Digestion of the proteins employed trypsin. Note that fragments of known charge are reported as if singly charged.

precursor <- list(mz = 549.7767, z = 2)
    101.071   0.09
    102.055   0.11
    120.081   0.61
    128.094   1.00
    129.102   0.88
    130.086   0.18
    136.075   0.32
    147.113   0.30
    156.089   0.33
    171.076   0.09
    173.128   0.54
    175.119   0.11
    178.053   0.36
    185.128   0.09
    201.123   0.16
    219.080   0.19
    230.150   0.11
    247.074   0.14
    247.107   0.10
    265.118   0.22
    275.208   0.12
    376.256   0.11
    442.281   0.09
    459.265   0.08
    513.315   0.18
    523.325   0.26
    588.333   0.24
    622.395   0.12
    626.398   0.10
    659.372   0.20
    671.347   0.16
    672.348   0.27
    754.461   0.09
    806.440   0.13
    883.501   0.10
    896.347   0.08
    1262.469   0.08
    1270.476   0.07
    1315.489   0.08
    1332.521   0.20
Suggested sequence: EYFAGEAALK
Confidence: 90%
Chemical formula: C51H75N11O16; Theoretical neutral mass: 1097.5393 Da; Matched intensity: 37%; Bonds covered: 4 of 9; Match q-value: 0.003; Neutral mass: 1097.539 Da; Stretches of unproven order: E1-Y2, G5-L9
Peaks accounted for:
    101.071   0.09 = n/a
    102.055   0.11 = a1
    120.081   0.61 = imm(F)
    128.094   1.00 = n/a
    129.102   0.88 = y1-18
    130.086   0.18 = y1-17
    136.075   0.32 = imm(Y)
    147.113   0.30 = y1
    156.089   0.33 = n/a
    171.076   0.09 = n/a
    173.128   0.54 = n/a
    175.119   0.11 = n/a
    178.053   0.36 = n/a
    185.128   0.09 = n/a
    201.123   0.16 = n/a
    219.080   0.19 = n/a
    230.150   0.11 = n/a
    247.074   0.14 = n/a
    247.107   0.10 = n/a
    265.118   0.22 = a2
    275.208   0.12 = n/a
    376.256   0.11 = n/a
    442.281   0.09 = n/a
    459.265   0.08 = n/a
    513.315   0.18 = n/a
    523.325   0.26 = n/a
    588.333   0.24 = y6
    622.395   0.12 = n/a
    626.398   0.10 = n/a
    659.372   0.20 = y7
    671.347   0.16 = n/a
    672.348   0.27 = n/a
    754.461   0.09 = n/a
    806.440   0.13 = y8
    883.501   0.10 = n/a
    896.347   0.08 = n/a
    1262.469   0.08 = n/a
    1270.476   0.07 = n/a
    1315.489   0.08 = n/a
    1332.521   0.20 = n/a